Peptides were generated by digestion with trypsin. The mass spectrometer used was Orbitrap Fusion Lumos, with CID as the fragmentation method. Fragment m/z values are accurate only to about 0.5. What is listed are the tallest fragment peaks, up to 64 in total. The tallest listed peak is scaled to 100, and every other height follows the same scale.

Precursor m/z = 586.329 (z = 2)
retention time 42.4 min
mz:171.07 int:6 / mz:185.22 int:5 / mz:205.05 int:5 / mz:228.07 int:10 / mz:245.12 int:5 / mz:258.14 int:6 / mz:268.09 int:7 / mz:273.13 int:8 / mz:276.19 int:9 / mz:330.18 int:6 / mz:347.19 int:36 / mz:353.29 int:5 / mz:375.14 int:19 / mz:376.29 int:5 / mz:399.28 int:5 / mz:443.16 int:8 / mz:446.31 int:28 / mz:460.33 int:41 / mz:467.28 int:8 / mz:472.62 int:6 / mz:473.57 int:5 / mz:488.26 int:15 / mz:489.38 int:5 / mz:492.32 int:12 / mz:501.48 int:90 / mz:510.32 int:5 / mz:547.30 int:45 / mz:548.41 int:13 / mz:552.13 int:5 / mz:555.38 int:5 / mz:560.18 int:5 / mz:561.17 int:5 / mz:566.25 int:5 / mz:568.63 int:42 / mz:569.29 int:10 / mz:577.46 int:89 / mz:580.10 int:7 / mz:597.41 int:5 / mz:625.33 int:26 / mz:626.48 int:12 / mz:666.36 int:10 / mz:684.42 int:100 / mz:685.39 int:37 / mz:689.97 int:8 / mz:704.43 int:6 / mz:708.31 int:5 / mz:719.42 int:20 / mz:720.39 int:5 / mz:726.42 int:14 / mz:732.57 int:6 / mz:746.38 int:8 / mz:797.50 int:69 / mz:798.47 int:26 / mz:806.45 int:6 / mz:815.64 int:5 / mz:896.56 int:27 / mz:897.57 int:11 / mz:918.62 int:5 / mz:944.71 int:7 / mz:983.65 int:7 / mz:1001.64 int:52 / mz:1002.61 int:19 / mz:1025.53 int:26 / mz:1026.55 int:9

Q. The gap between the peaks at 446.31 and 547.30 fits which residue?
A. Measured gap 100.99 versus residue mass 101.05: a match to threonine (T).

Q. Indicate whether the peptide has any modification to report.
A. No modification to report.

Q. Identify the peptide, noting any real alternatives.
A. GIGFLHTGIEK
Assignment confidence: high, 99%
Other candidates: -

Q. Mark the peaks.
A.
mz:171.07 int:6 b2+ / mz:185.22 int:5 ? / mz:205.05 int:5 ? / mz:228.07 int:10 b3+ / mz:245.12 int:5 ? / mz:258.14 int:6 y2-H2O+ / mz:268.09 int:7 ? / mz:273.13 int:8 ? / mz:276.19 int:9 y2+ / mz:330.18 int:6 ? / mz:347.19 int:36 a4+ / mz:353.29 int:5 ? / mz:375.14 int:19 b4+ / mz:376.29 int:5 b4+ isotope / mz:399.28 int:5 y7++ / mz:443.16 int:8 ? / mz:446.31 int:28 y4+ / mz:460.33 int:41 ? / mz:467.28 int:8 ? / mz:472.62 int:6 ? / mz:473.57 int:5 ? / mz:488.26 int:15 b5+ / mz:489.38 int:5 b5+ isotope / mz:492.32 int:12 y9-H2O++ / mz:501.48 int:90 y9++ / mz:510.32 int:5 ? / mz:547.30 int:45 y5+ / mz:548.41 int:13 y5+ isotope / mz:552.13 int:5 ? / mz:555.38 int:5 ? / mz:560.18 int:5 ? / mz:561.17 int:5 ? / mz:566.25 int:5 ? / mz:568.63 int:42 ? / mz:569.29 int:10 ? / mz:577.46 int:89 prec-H2O++ / mz:580.10 int:7 ? / mz:597.41 int:5 a6+ / mz:625.33 int:26 b6+ / mz:626.48 int:12 b6+ isotope / mz:666.36 int:10 y6-H2O+ / mz:684.42 int:100 y6+ / mz:685.39 int:37 y6+ isotope / mz:689.97 int:8 ? / mz:704.43 int:6 ? / mz:708.31 int:5 b7-H2O+ / mz:719.42 int:20 ? / mz:720.39 int:5 ? / mz:726.42 int:14 b7+ / mz:732.57 int:6 ? / mz:746.38 int:8 ? / mz:797.50 int:69 y7+ / mz:798.47 int:26 y7+ isotope / mz:806.45 int:6 ? / mz:815.64 int:5 ? / mz:896.56 int:27 b9+ / mz:897.57 int:11 b9+ isotope / mz:918.62 int:5 ? / mz:944.71 int:7 ? / mz:983.65 int:7 y9-H2O+ / mz:1001.64 int:52 y9+ / mz:1002.61 int:19 y9+ isotope / mz:1025.53 int:26 b10+ / mz:1026.55 int:9 b10+ isotope

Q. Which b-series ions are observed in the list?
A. b2, b3, b4, b5, b6, b7, b9 and b10.

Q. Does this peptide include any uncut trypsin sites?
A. None.

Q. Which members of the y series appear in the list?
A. y2, y4, y5, y6, y7 and y9.